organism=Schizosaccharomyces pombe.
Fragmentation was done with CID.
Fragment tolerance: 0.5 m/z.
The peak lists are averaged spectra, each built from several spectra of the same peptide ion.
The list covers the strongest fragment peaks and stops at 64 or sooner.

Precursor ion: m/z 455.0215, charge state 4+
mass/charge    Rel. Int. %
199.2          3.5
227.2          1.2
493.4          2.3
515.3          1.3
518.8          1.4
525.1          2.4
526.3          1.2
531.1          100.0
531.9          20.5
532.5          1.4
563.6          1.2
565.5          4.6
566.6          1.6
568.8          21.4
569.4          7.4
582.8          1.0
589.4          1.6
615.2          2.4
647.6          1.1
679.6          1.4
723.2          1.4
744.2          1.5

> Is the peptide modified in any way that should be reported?
No, none to report.

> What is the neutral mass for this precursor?
With 1.00728 as the proton mass, (m/z − 1.00728) × 4 = 1816.057 Da.

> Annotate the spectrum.
y13(3+): 493.4
y14(3+) +L: 531.1
y15(3+) +I: 568.8
b10(2+): 565.5
b11(2+) +V: 615.2
y14-H2O(3+): 525.1
a2: 199.2

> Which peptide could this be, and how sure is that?
1) LILAARRFSTVEEIAK, probability 99%

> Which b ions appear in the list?
b10 and b11.